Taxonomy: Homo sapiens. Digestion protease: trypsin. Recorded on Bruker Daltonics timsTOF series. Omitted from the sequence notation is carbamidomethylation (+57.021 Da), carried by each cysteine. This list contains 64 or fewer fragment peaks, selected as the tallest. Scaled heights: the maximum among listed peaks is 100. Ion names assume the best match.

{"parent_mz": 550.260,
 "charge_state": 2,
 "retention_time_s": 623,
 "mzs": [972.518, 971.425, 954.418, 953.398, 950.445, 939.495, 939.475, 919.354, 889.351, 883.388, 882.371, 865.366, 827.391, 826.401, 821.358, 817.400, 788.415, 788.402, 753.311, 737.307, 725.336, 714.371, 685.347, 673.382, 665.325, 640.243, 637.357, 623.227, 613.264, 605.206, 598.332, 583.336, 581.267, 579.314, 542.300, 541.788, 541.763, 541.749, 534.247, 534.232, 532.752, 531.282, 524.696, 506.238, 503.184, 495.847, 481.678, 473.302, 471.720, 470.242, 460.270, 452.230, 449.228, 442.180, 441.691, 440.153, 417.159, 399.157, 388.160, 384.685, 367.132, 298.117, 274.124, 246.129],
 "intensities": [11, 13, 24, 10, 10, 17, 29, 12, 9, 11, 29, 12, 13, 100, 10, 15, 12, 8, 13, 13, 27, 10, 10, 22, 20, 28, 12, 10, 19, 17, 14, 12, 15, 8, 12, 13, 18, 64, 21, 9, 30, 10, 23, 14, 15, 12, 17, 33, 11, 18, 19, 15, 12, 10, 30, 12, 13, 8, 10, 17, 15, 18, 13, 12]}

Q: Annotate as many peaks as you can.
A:
- 460.270: y4
- 826.401: y7 +NDH
- 939.495: y8 +L
- 470.242: y8(2+)
- 274.124: b2 +CL
- 388.160: b3 +N
- 503.184: b4 +D
- 640.243: b5 +H
- 753.311: b6 +L
- 882.371: b7 +E
- 441.691: b7(2+)
- 953.398: b8 +A
- 579.314: y5-H2O
- 623.227: b5-NH3
- 246.129: a2
- 725.336: a6
- 541.749: parent-NH3(2+)
- 367.132: int(NDH)

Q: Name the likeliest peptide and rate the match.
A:
1. CLNDHLEAK, high